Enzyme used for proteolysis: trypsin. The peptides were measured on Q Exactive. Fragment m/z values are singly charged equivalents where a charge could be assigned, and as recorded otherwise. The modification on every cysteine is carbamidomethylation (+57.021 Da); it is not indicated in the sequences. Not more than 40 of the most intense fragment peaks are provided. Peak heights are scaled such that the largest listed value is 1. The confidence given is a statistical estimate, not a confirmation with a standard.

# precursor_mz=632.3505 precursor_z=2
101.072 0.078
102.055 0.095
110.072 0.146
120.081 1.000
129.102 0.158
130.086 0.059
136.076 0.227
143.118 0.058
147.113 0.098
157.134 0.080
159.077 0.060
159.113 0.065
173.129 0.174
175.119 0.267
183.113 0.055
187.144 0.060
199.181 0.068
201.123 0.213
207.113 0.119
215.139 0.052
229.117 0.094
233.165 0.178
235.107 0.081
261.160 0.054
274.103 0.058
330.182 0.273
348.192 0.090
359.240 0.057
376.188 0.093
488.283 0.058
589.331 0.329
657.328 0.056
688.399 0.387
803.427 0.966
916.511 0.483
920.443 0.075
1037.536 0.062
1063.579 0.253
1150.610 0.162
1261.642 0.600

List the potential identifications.
LSFLDVTELAR [0.99]

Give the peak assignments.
{"175.119": "y1", "359.240": "y3", "488.283": "y4", "589.331": "y5", "688.399": "y6", "803.427": "y7", "916.511": "y8", "1063.579": "y9", "1150.610": "y10", "201.123": "b2", "348.192": "b3", "183.113": "b2-18", "330.182": "b3-18", "173.129": "a2", "207.113": "int(SF-28)", "229.117": "int(LD)", "233.165": "int(FL-28)", "235.107": "int(SF)", "261.160": "int(FL)", "376.188": "int(FLD)", "102.055": "E immonium", "120.081": "F immonium"}

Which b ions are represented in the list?
b2 and b3.

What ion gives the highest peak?
Ion: F immonium. m/z: 120.081. Corresponds to the immonium ion of phenylalanine.